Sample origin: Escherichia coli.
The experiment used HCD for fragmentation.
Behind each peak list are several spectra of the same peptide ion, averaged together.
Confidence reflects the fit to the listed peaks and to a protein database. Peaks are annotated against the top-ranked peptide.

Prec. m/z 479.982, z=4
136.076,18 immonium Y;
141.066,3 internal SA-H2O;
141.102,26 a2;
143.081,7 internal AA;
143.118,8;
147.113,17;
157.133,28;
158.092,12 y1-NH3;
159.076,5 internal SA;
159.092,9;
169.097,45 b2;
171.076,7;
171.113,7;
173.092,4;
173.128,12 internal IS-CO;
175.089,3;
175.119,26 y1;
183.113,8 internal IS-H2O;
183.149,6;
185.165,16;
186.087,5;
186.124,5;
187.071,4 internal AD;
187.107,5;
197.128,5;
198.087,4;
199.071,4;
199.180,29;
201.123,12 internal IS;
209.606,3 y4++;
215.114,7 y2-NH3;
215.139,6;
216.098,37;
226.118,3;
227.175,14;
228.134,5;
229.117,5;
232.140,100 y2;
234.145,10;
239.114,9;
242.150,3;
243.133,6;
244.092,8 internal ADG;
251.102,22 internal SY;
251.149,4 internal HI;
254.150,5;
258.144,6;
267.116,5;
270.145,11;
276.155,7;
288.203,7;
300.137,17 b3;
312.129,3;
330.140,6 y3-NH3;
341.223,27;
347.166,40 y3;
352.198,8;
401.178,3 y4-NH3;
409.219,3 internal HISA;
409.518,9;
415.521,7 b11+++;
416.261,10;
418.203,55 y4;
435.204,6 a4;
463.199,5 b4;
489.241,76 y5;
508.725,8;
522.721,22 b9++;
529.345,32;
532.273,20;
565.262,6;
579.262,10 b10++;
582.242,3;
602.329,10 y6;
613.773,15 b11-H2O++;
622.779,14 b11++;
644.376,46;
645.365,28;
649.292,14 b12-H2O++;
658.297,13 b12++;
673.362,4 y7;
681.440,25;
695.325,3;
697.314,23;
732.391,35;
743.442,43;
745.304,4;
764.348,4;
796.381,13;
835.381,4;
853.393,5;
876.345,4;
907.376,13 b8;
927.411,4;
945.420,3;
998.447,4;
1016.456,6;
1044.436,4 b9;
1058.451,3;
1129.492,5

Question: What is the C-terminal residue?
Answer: Arginine [R].

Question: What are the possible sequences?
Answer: PAMYGSYHHISALAADGR
Est. probability: 99%

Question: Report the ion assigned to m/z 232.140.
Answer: m/z 232.140 is due to y2, that is, the last 2 residues (GR), charge 1+.

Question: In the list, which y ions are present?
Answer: y1, y2, y3, y4, y5, y6 and y7.

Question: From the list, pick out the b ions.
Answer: b2, b3, b4, b8, b9, b10, b11 and b12.